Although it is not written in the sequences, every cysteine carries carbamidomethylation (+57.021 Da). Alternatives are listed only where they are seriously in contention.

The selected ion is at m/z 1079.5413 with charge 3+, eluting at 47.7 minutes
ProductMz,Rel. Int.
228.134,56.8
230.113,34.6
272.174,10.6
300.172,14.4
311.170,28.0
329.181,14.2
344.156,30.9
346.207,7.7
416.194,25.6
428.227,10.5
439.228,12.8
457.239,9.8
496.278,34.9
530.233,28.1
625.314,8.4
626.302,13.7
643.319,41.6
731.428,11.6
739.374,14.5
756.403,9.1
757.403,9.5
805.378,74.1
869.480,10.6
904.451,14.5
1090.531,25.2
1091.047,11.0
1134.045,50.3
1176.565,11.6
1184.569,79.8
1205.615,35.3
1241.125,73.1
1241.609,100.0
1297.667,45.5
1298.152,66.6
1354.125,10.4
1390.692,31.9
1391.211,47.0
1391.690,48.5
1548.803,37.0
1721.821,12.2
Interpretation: INTQWLLTSGTTEANAW(+15.99)KSTLVGHDTFTK
Match confidence: 0.35
Matched peaks: {"y22++": 1184.569, "y7+": 805.378, "y23++": 1241.125, "b2+": 228.134, "y21++": 1134.045, "y24++": 1297.667, "b5+": 643.319, "y11+": 1205.615, "y4+": 496.278, "TQ internal": 230.113, "y25++": 1390.692, "NTQ internal": 344.156, "NTQW internal": 530.233, "b3-H2O+": 311.170, "TQW internal": 416.194, "y20++": 1090.531, "y8+": 904.451, "b6-NH3+": 739.374, "WL internal": 300.172, "b3+": 329.181, "b5-NH3+": 626.302, "b4-H2O+": 439.228, "b7+": 869.480, "WL-CO internal": 272.174, "QWL internal": 428.227, "b4+": 457.239, "b6+": 756.403, "b5-H2O+": 625.314}

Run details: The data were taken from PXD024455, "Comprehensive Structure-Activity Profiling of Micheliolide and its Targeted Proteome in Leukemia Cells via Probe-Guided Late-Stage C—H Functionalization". Derived from Homo sapiens. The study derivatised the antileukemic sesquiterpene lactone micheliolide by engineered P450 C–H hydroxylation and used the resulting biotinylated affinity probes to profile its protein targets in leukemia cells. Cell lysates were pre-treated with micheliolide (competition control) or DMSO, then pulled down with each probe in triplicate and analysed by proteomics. The peptides come from proteins digested with trypsin. Mass spectrometer Q Exactive Plus, fragmentation HCD.